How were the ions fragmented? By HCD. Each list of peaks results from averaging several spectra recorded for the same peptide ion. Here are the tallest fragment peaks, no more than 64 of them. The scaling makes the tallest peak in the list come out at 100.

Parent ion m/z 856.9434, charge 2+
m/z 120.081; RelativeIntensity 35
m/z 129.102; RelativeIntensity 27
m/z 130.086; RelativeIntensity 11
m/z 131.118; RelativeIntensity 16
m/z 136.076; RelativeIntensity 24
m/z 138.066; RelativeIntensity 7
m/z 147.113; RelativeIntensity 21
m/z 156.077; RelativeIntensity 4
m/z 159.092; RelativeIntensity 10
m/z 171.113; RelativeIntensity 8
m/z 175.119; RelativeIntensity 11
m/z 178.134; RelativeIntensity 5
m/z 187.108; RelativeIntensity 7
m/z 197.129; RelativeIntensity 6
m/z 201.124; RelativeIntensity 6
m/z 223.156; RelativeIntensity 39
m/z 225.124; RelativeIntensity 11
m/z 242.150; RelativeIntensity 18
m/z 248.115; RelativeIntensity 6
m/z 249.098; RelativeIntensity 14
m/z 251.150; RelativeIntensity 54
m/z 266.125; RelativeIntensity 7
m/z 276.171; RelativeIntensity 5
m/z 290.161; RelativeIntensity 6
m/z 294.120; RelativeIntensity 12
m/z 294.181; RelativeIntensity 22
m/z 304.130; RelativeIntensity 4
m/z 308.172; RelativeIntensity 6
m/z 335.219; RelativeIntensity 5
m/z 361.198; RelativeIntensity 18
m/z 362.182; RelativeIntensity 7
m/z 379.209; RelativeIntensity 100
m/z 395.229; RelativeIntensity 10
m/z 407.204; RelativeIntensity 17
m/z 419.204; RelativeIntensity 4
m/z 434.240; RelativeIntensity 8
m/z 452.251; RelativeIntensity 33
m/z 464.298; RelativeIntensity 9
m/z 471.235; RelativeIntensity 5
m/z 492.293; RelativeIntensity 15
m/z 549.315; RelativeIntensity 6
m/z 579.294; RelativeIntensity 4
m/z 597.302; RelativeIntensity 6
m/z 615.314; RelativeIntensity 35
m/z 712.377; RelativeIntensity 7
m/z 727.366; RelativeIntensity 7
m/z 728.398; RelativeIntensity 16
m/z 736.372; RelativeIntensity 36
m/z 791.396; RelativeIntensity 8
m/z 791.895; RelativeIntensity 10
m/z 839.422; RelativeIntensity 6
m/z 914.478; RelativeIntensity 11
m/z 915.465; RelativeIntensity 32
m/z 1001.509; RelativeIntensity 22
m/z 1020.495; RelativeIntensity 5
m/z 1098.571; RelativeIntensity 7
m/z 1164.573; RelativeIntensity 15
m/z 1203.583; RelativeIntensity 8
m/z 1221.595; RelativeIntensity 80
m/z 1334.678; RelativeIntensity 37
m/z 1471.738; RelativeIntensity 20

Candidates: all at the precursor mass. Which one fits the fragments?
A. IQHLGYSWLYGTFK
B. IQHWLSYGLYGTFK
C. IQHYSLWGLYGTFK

A, i.e. IQHLGYSWLYGTFK.

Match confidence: very high, 99%
Labelled peaks: y1 at 147.113; y2 at 294.181; y3 at 395.229; y4 at 452.251; y5 at 615.314; y6 at 728.398; y7 at 914.478; y8 at 1001.509; y9 at 1164.573; y10 at 1221.595; y11 at 1334.678; y12 at 1471.738; y12(2+) at 736.372; b2 at 242.150; b3 at 379.209; b4 at 492.293; b5 at 549.315; b6 at 712.377; b9 at 1098.571; y1-18 at 129.102; y1-17 at 130.086; y2-18 at 276.171; y4-18 at 434.240; y5-18 at 597.302; y10-18 at 1203.583; y12-18(2+) at 727.366; y13-18(2+) at 791.396; y13-17(2+) at 791.895; b2-17 at 225.124; b3-18 at 361.198; b3-17 at 362.182; a4 at 464.298; int(LG) at 171.113; int(HL-28) at 223.156; int(HL) at 251.150; int(QH) at 266.125; int(HLG) at 308.172; int(HLGY) at 471.235; imm(F) at 120.081; imm(Y) at 136.076; imm(W) at 159.092